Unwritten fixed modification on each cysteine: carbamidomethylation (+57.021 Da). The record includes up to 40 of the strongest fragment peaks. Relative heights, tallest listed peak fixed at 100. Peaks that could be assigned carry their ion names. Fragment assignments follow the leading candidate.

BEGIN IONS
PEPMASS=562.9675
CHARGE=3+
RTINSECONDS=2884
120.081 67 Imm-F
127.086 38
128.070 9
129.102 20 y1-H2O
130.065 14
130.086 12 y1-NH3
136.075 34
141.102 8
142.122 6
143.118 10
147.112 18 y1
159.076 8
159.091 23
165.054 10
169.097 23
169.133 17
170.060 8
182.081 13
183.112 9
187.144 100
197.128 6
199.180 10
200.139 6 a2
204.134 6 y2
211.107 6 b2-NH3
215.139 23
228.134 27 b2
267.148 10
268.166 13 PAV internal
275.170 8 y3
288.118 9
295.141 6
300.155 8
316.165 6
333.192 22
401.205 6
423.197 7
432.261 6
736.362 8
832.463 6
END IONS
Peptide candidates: {"LNIPAVFVSGGPMEAGK": "fairly confident"}
PTMs: none
Calculated monoisotopic mass: 1685.8811 Da
Mass error: -0.2 ppm
Explained intensity: 28%
Backbone bonds with an ion: 4 of 16
Order not fixed by the main ion series: L1-N2, I3-E14

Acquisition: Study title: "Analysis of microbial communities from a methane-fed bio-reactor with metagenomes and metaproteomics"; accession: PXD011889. Microbial communities from a methane-fed bioreactor using selenate as the electron acceptor were studied to link community members to methane oxidation and selenate reduction. Metagenomes from biological replicates served as the protein database for metaproteomic detection of expressed proteins. Recorded for this sample: organism: bioreactor microbial community (Methylocystis, Pseudoxanthomonas, Meiothermus); treatment: methane with selenate as electron acceptor. Peptides were produced with trypsin as the protease. The spectra come from Q Exactive Plus, and fragmentation was by HCD.